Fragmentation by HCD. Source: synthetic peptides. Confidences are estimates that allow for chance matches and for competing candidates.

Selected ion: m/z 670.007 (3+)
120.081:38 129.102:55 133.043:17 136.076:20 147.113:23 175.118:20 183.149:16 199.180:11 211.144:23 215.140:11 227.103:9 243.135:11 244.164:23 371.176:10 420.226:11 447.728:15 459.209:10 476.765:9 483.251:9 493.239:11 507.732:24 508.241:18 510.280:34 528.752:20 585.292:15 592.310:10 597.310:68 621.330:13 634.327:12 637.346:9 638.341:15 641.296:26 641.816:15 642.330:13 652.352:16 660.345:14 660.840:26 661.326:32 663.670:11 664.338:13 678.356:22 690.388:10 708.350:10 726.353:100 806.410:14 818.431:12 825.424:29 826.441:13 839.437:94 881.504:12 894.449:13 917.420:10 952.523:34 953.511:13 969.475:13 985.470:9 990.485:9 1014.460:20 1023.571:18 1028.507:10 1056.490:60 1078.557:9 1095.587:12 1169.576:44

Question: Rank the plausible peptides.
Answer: VRTTYGFC[+57.0215]ALLESPHTR (0.99)

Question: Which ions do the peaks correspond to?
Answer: 726.353 (y6) | 839.437 (y7) | 597.310 (y5) | 1056.490 (b9) | 1169.576 (b10) | 120.081 (b2-NH3++) | 510.280 (y4) | 952.523 (y8) | 661.326 (b6-NH3) | 825.424 (b7) | 678.356 (b6) | 136.076 (immonium Y) | 175.118 (y1) | 528.752 (b9++) | 1023.571 (y9) | 133.043 (immonium C(cam)) | 585.292 (b10++) | 660.345 (b6-H2O) | 621.330 (b5) | 664.338 (precursor-NH3+++) | 215.140 (int(LE-CO)) | 243.135 (int(LE)) | 420.226 (y7++) | 493.239 (b8++) | 708.350 (y6-H2O) | 985.470 (b8) | 476.765 (y8++)